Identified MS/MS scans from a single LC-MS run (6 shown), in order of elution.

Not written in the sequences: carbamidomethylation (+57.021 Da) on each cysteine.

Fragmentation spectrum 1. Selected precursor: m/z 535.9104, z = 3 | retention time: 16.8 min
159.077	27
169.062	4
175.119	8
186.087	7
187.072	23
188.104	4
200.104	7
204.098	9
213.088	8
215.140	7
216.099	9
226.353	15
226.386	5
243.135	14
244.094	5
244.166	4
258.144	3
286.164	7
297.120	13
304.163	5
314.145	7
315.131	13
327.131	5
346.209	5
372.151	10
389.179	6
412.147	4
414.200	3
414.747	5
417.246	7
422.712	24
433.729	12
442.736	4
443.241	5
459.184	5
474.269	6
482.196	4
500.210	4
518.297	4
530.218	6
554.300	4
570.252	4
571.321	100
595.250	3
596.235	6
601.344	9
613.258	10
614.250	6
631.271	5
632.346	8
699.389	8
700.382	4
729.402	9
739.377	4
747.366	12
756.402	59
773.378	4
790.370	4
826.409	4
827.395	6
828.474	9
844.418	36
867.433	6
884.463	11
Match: NTDQATMPDNTAAQK (confidence 99%)
Molecular formula: C63H104N20O27S
Backbone bonds with an ion: 10 of 14
Neutral mass: 1604.709 Da
Order not fixed by the main ion series: N1-T2, D3-Q4, A13-K15
Fragment matches: y8 = 844.418; y8++ = 422.712; y7 = 747.366; b6-H2O = 613.258; b2 = 216.099; y6 = 632.346; y4 = 417.246; y8-NH3 = 827.395; b5 = 530.218; b6-NH3 = 614.250; y3 = 346.209; internal-PDN = 327.131; b4 = 459.184; b6 = 631.271; y8-H2O = 826.409; a2 = 188.104; y5 = 518.297; internal-PDNTAA = 570.252; y8-NH3++ = 414.200; y2-NH3 = 258.144
Likely also present: DAQGQPGLER/2 at m/z 535.77, with y1 = 175.119; b2 = 187.072; y2 = 304.163; b3 = 315.131; b4 = 372.151; y4 = 474.269; b5 = 500.210; y5 = 571.321; y7 = 756.402; y8 = 884.463

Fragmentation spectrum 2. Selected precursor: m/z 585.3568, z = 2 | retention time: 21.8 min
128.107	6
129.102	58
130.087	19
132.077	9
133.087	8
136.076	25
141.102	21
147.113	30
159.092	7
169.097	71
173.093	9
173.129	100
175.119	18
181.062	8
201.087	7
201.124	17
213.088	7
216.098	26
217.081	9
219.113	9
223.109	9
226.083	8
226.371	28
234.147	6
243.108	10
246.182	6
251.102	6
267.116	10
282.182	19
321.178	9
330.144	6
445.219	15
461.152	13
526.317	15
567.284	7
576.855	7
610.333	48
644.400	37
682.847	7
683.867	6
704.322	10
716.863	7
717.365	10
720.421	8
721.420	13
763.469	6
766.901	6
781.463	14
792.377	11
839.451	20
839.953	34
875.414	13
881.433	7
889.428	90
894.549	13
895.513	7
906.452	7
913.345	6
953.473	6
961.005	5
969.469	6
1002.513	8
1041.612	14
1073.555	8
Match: KFLHPLLSSK (confidence 90%)
Molecular formula: C56H92N14O13
Backbone bonds with an ion: 7 of 9
Neutral mass: 1168.699 Da
Order not fixed by the main ion series: P5-L7
Fragment matches: y1-H2O = 129.102; y6 = 644.400; y1 = 147.113; y1-NH3 = 130.087; b4 = 526.317; y9 = 1041.612; y7 = 781.463; y8 = 894.549; y3 = 321.178; precursor-NH3++ = 576.855; y2 = 234.147

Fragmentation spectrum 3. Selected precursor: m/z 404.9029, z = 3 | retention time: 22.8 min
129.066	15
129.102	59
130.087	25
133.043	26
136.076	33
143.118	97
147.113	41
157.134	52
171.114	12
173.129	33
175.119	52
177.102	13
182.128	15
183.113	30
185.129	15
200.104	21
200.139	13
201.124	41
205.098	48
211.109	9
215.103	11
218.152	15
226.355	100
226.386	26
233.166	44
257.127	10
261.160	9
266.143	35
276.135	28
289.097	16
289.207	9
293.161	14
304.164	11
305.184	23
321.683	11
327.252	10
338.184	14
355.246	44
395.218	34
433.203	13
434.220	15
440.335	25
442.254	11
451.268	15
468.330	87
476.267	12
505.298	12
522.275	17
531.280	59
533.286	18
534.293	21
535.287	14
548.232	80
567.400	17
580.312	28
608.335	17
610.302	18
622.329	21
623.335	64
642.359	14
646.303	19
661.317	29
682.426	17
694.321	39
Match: RVVIVDPETGK (confidence 99%)
Molecular formula: C53H93N15O17
Backbone bonds with an ion: 6 of 10
Neutral mass: 1211.687 Da
Order not fixed by the main ion series: R1-V3, P7-E8, T9-G10
Fragment matches: b4 = 468.330; y5 = 531.280; y1-H2O = 129.102; b3 = 355.246; y1 = 147.113; y5++ = 266.143; a4 = 440.335; y1-NH3 = 130.087; y3 = 305.184; y6 = 646.303; b5 = 567.400; b6 = 682.426; a3 = 327.252

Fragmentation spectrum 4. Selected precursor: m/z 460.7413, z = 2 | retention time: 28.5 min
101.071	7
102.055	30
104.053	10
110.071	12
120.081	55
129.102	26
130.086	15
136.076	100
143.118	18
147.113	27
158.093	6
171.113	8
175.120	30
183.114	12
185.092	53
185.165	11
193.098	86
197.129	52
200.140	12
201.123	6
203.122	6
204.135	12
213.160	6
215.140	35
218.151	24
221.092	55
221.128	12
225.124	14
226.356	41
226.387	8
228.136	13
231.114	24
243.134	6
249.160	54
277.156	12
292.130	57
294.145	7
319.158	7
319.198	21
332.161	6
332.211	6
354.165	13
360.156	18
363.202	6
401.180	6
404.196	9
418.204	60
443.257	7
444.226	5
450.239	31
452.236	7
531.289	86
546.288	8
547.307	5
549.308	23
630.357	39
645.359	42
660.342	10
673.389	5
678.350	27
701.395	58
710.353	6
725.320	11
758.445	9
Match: ELEVMTAK (confidence 99%)
Molecular formula: C39H69N9O14S
Backbone bonds with an ion: 6 of 7
Neutral mass: 919.468 Da
Order not fixed by the main ion series: E1-L2
Fragment matches: a2 = 215.140; y4 = 450.239; a1 = 102.055; y6 = 678.350; y1 = 147.113; y1-H2O = 129.102; y2 = 218.151; y5 = 549.308; y3 = 319.198; y1-NH3 = 130.086; b2-H2O = 225.124; b3-H2O = 354.165; y2-H2O = 200.140; y6-H2O = 660.342; immonium M = 104.053; y2-NH3 = 201.123; b2 = 243.134

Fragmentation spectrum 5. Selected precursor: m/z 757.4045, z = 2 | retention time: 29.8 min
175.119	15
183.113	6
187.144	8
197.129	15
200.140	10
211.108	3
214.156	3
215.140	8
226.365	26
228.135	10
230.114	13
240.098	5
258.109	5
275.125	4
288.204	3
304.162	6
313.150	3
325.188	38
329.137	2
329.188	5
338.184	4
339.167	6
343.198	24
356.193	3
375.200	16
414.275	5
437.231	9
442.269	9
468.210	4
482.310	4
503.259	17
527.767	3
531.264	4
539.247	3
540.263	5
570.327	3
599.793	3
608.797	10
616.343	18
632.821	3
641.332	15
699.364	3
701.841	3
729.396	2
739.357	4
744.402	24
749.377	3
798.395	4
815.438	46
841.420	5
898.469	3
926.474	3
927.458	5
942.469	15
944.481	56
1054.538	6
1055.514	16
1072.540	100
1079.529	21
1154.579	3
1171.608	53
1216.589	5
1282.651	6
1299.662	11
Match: LTQVQEAQLQAER (confidence 99%)
Molecular formula: C63H108N20O23
Backbone bonds with an ion: 11 of 12
Neutral mass: 1512.794 Da
Order not fixed by the main ion series: L1-T2
Fragment matches: y9 = 1072.540; y8 = 944.481; y10 = 1171.608; y7 = 815.438; b3-H2O = 325.188; y6 = 744.402; b3 = 343.198; y5 = 616.343; y4 = 503.259; y3 = 375.200; y9-NH3 = 1055.514; y1 = 175.119; b2-H2O = 197.129; y11-H2O++ = 641.332; internal-TQ = 230.114; y11 = 1299.662; internal-QV = 228.135; internal-QV-CO = 200.140; b4 = 442.269; a2 = 187.144; b2 = 215.140; y11-NH3 = 1282.651; y2 = 304.162; y9-H2O = 1054.538; a4 = 414.275; internal-QE = 258.109; internal-QE-H2O = 240.098; y8-NH3 = 927.458; b8 = 898.469; y9-H2O++ = 527.767; internal-QVQ = 356.193; b6 = 699.364; b5 = 570.327; y10-NH3 = 1154.579; y8-H2O = 926.474

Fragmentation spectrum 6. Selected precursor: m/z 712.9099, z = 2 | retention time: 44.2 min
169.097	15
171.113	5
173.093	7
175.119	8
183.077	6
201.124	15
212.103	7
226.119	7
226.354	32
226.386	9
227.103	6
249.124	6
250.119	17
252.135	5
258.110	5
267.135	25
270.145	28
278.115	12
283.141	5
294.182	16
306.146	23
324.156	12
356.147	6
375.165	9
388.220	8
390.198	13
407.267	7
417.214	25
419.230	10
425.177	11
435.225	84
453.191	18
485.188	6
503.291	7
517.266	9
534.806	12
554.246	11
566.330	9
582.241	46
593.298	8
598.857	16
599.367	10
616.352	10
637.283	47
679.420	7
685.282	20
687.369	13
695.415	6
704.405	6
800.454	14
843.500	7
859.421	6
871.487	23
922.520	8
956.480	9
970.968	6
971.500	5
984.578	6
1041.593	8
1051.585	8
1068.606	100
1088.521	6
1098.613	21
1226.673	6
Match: DLKPQNLLINEK (confidence 90%)
Molecular formula: C63H109N17O20
Backbone bonds with an ion: 5 of 11
Neutral mass: 1423.805 Da
Order not fixed by the main ion series: D1-L2, P4-Q5, N6-L8, N10-K12
Fragment matches: y9 = 1068.606; y10++ = 598.857; a2 = 201.124; y3 = 390.198; y9++ = 534.806; b10-H2O++ = 566.330; b8 = 922.520; y9-NH3 = 1051.585; y4 = 503.291; y7 = 843.500; precursor-NH3++ = 704.405
Likely also present: EAGAGGLAIAVEGPSK/2 at m/z 713.88, with b3 = 258.110; y4 = 388.220; y5 = 517.266; y7 = 687.369; y8 = 800.454; y9 = 871.487; y10 = 984.578; y11 = 1041.593; y12 = 1098.613; y14 = 1226.673

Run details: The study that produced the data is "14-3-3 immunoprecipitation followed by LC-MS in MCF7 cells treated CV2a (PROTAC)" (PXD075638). Sample from Homo sapiens. Pan-14-3-3 antibody immunoprecipitation from 1 mg lysate on protein A/G magnetic beads, on-bead trypsin digestion, C18 desalting; nanoLC C18 50 cm, 68 min gradient, Orbitrap Exploris 480, DDA HCD positive mode. Sample details: strain: MCF7; material: cells; extract: pan-14-3-3 immunoprecipitation. Digest: trypsin. Instrument used: Orbitrap Exploris 480. Fragmentation used: HCD.